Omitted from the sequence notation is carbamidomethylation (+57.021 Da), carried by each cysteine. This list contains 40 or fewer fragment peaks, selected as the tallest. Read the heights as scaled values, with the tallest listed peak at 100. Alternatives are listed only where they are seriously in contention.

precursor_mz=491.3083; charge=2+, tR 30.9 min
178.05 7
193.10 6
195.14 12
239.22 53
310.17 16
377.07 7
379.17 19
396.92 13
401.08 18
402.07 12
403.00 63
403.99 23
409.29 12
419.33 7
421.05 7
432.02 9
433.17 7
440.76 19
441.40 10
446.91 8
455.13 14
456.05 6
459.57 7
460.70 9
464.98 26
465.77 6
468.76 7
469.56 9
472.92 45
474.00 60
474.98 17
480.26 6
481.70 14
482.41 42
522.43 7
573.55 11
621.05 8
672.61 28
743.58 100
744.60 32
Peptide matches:
#1 THAVLVTLK (99%)
Monoisotopic mass: 980.6019 Da
Matched intensity: 40%
Bonds covered: 4 of 8
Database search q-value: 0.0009
Measured neutral mass: 980.602 Da
Stretches of unproven order: T1-H2, V6-K9
Peak identities:
- y_7, 743.58
- b_2, 239.22
- precursor-H2O++, 482.41
- y_7 isotope, 744.60
- y_6, 672.61
- b_3, 310.17
- b_4, 409.29
- y_5, 573.55
- y_8-H2O++, 432.02
- b_5, 522.43

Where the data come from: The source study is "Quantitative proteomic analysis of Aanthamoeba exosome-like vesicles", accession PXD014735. Derived from Acanthamoeba castellanii. Digest: trypsin. Instrument used: LTQ Orbitrap. Fragmentation used: CID. Fragment m/z values are accurate only to about 0.5.